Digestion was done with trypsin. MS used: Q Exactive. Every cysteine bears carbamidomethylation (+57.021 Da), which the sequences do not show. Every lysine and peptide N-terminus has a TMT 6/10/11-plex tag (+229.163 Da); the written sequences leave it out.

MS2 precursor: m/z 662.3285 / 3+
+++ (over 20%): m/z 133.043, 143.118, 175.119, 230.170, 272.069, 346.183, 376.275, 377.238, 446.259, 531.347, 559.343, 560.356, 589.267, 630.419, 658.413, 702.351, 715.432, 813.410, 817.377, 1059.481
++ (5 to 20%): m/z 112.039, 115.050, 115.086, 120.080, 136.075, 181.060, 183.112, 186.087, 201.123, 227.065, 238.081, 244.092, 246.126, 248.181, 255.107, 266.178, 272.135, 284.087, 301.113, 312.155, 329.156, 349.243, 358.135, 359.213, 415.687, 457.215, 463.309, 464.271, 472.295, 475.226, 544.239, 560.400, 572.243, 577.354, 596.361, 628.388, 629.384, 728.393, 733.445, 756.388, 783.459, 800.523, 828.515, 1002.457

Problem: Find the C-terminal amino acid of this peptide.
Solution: Arginine, symbol R.

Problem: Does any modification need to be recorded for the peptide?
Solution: Yes, specifically phosphorylation on S2.

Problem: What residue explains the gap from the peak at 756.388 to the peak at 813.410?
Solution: A difference of 57.022 is observed; it matches glycine (G), residue mass 57.021.

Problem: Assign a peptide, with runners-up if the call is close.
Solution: FS[Phospho]LVGIGGQDLNEGNR
Probability correct: 0.99
Alternative assignments: none found

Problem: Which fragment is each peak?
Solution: internal-GG = 115.05, Imm-F = 120.08, y1 = 175.12, internal-GQ = 186.09, cleaved tag = 230.17, internal-QD = 244.09, y2-NH3 = 272.14, internal-GQD = 301.11, y3-NH3 = 329.16, y3 = 346.18, a1 = 349.24, internal-GGQD = 358.14, b1 = 377.24, b2-H3PO4 = 446.26, y4-H2O = 457.22, y4 = 475.23, b2 = 544.24, b3-H3PO4 = 559.34, y5-NH3 = 572.24, y5 = 589.27, b4-H3PO4 = 658.41, y6 = 702.35, b5-H3PO4 = 715.43, a4 = 728.39, b4 = 756.39, b5 = 813.41, y7 = 817.38, b6-H3PO4 = 828.52, y9 = 1002.46, y10 = 1059.48

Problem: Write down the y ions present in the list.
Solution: y1, y3, y4, y5, y6, y7, y9 and y10.

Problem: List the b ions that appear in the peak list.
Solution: b1, b2, b4 and b5.